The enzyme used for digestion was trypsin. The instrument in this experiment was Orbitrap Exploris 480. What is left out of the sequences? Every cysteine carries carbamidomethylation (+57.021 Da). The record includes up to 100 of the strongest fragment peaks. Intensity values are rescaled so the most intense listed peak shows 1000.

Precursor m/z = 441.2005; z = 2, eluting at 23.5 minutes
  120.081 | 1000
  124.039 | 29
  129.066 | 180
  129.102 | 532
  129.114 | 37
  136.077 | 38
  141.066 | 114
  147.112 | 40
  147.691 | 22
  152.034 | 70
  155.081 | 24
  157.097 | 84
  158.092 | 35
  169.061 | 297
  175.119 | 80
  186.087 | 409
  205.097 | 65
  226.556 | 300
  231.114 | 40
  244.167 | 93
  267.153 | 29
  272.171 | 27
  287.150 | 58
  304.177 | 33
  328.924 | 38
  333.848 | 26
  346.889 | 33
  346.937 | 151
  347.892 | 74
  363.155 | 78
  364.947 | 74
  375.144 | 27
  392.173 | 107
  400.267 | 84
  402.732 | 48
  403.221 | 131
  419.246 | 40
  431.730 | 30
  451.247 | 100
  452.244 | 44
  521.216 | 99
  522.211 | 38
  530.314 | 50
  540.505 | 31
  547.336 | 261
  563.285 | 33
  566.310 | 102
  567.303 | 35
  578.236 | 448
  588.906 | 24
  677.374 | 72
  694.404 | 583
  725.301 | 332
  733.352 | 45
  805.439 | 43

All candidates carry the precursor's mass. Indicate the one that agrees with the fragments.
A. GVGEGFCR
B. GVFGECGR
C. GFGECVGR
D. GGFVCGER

B - GVFGECGR. A count of matched b and y ions gives 4 for A, 7 for B, 2 for C and 3 for D.

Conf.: confident
Ion assignments:
120.081  imm F
129.102  a2
129.114  imm R
157.097  b2
158.092  y1-NH3
175.119  y1
205.097  int(FG)
363.155  y6^2
375.144  y3-NH3
392.173  y3
521.216  y4
578.236  y5
725.301  y6